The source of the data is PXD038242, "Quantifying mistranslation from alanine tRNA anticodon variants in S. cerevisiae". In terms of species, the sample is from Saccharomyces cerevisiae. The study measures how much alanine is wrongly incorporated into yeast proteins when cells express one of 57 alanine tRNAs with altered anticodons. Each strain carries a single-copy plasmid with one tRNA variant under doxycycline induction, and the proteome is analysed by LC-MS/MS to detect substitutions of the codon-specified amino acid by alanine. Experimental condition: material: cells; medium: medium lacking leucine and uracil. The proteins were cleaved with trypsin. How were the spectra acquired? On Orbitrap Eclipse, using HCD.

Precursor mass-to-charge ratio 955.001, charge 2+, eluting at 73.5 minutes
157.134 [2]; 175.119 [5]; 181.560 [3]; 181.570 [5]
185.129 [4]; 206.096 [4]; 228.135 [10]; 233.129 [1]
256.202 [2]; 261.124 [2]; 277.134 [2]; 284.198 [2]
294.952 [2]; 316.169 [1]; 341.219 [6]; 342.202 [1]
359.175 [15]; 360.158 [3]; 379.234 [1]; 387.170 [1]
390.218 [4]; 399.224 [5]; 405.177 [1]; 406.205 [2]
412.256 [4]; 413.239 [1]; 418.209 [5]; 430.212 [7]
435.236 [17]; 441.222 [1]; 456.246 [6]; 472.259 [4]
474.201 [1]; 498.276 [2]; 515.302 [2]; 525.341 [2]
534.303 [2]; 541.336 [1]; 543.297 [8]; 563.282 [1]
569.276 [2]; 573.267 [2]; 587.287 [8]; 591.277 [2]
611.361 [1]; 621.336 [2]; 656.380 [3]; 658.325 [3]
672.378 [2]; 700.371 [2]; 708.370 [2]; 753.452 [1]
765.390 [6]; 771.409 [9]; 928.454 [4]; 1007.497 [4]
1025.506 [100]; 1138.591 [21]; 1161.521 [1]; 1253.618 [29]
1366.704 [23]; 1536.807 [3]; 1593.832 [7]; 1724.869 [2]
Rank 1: LAMGK[Acetyl]LDIPYGSSVPYR
How sure: 99%
Modified residues: acetylation on K5
Molecular formula: C87H137N21O25S
Protein match: Probable mannosyltransferase KTR3 (KTR3, P38130)
Measured neutral mass: 1907.987 Da
Ion assignments:
- 175.119: y1
- 435.236: y3
- 534.303: y4
- 621.336: y5
- 708.370: y6
- 765.390: y7
- 928.454: y8
- 1025.506: y9
- 1138.591: y10
- 1253.618: y11
- 1366.704: y12
- 1536.807: y13
- 1593.832: y14
- 1724.869: y15
- 185.129: b2
- 316.169: b3
- 543.297: b5
- 656.380: b6
- 771.409: b7
- 418.209: y3-NH3
- 1007.497: y9-H2O
- 157.134: a2
- 515.302: a5
- 228.135: int. GK[Acetyl]
- 233.129: int. PY-CO
- 256.202: int. K[Acetyl]L-CO
- 261.124: int. PY
- 284.198: int. K[Acetyl]L
- 341.219: int. GK[Acetyl]L
- 342.202: int. LDI
- 359.175: int. MGK[Acetyl]
- 399.224: int. K[Acetyl]LD
- 405.177: int. PYGS
- 430.212: int. AMGK[Acetyl]
- 456.246: int. GK[Acetyl]LD
- 472.259: int. MGK[Acetyl]L
- 591.277: int. PYGSSV